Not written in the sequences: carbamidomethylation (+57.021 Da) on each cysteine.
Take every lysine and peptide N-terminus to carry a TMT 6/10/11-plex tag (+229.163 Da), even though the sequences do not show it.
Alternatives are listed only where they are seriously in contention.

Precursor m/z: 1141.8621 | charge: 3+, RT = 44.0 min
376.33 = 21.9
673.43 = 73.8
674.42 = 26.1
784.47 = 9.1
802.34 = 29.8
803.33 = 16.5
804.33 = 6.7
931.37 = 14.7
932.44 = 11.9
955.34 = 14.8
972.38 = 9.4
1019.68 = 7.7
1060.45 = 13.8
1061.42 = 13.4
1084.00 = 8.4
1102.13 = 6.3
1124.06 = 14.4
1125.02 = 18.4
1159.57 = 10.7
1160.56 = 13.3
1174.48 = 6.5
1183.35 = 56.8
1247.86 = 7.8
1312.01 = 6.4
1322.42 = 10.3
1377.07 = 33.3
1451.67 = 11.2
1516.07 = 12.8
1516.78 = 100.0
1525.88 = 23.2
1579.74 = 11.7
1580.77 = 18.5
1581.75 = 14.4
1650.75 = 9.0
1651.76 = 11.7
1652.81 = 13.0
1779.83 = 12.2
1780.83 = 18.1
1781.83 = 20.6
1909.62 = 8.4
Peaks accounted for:
| m/z | ion |
|---|---|
| 376.33 | y1 |
| 673.43 | y4 |
| 802.34 | y5 |
| 931.37 | y6 |
| 1060.45 | y7 |
| 1159.57 | y8 |
| 1579.74 | b11 |
| 1650.75 | b12 |
| 1779.83 | b13 |
| 955.34 | b14 2+ |
| 1019.68 | b15 2+ |
| 1312.01 | b20 2+ |
| 784.47 | y5-H2O |
| 1174.48 | b8-H2O |
| 1124.06 | b17-H2O 2+ |
| 1516.07 | y11 or b24-H2O 2+ |
| 674.42 | y4 isotope |
| 803.33 | y5 isotope |
What it could be:
1. AEVEEEM[+15.9949]EEEEAEEEQVVEEEPTVK, very likely
PTMs: oxidation on M7; Chemical formula: C137[13C]8H229N29[15N]2O61S; Monoisotopic mass: 3422.5700 Da; Error: -1.6 ppm; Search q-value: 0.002; Protein: Nucleolar protein 58 (Nop58, Q6DFW4); Protein positions: 468-492; Protein's organism: Mus musculus; Order taken from the database: A1-E11, Q16-V17, P22-V24

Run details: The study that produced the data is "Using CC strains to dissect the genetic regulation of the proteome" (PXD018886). Source organism: Mus musculus. Experimental condition: material: liver; strain: Collaborative Cross inbred strains (mixed); mixed: 10 Collaborative Cross mice of both sexes plus pooled reference channel. Cleaved with trypsin. The instrument in this experiment was Orbitrap Fusion Lumos; ions were fragmented by CID. Fragment masses are of low resolution, good to about 0.5 m/z.